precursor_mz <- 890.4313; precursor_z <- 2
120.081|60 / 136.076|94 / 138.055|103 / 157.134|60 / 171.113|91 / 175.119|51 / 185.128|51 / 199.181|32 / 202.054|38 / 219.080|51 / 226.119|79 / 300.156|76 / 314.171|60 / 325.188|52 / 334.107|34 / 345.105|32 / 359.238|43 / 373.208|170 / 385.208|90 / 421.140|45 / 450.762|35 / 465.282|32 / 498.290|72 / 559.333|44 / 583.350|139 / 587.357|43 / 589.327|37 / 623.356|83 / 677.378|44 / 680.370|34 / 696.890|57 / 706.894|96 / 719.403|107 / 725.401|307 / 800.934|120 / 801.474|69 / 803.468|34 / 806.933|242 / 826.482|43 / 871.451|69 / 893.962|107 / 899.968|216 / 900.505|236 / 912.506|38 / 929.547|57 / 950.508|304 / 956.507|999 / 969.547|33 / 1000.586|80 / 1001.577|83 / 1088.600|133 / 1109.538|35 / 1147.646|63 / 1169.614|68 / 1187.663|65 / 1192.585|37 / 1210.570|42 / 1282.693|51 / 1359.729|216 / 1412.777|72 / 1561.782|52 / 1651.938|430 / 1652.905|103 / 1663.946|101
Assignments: imm(F) at 120.081, y1+ at 175.119, b2+ at 219.080, b3+ at 334.107, y3+ at 359.238, b4+ at 421.140, y8++ at 465.282, y5+ at 587.357, y12++ at 680.370, y7+ at 801.474, y8-NH3+ at 912.506, y8+ at 929.547, y9+ at 1000.586, y10+ at 1147.646, y12+ at 1359.729, y14+ at 1561.782
What it could be:
1. AM(+15.99)DSPDFAQTIEVAIR (0.90)
Monoisotopic mass: 1778.8509 Da; Matched intensity: 15%; Backbone bonds with an ion: 10 of 15; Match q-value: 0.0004; Order taken from the database: A1-M2, P5-D6, T10-I11, E12-V13, A14-I15
Looks chimeric with: AIEALLEQTEVPLPEK (2+, m/z 890.48): b2+ at 185.128, b3+ at 314.171, y3+ at 373.208, b4+ at 385.208, b5+ at 498.290, y5+ at 583.350, y10+ at 1169.614, y11+ at 1282.693

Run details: The study examines the function of DivIVA-domain proteins of Mycobacterium smegmatis, here the interaction partners of Msm5083 in lipid biogenesis. Anti-FLAG immunoprecipitates from a strain expressing 3XFLAG-tagged Msm5083 and from a control strain carrying the empty 3XFLAG vector, both grown 12 h, were compared in four biological replicates each. The sample: organism: Mycobacterium smegmatis; material: cell lysate immunoprecipitate; treatment: anti-FLAG pull-down; time: 12 h growth. For digestion, trypsin was used. The spectra come from orbitrap, and fragmentation was by HCD.